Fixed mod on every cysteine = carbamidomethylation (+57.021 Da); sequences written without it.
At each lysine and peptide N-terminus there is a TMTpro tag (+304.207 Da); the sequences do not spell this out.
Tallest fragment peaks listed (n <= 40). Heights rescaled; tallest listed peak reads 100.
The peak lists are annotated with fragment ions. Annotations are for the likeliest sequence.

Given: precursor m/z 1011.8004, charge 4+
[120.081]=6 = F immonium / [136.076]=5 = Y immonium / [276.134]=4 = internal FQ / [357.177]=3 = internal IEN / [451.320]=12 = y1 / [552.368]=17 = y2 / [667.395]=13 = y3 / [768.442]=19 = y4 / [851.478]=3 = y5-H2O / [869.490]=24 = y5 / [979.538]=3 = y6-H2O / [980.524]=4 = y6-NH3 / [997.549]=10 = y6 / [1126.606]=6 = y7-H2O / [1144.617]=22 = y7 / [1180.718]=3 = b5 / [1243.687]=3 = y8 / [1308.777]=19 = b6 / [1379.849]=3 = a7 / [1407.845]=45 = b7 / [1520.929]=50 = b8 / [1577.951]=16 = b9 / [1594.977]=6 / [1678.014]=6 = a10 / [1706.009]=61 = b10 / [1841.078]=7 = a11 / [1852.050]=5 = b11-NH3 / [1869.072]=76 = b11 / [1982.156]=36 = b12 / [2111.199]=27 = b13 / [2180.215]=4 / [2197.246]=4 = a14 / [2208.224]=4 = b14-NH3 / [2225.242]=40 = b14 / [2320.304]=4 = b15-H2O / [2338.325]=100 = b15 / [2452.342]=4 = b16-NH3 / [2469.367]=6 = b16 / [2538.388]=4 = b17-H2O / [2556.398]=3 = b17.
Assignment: LKSENQVLGQYIENLMSASSVFQTTDTK [very strong]
Mods: only the fixed ones
Precursor mass error: +0.4 ppm
Share of listed intensity explained: 99%
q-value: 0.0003
Precursor neutral mass: 4043.172 Da

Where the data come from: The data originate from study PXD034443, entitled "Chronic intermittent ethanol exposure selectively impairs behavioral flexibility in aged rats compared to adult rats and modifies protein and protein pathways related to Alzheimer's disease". The sample was prepared from Rattus norvegicus. Recorded for this sample: material: hippocampus; time: young adult (8 weeks old at start); tmt mix: ethanol gavage and water gavage rats; fraction: 18. Enzymatic digestion was performed using trypsin. Acquisition was done on Q Exactive HF.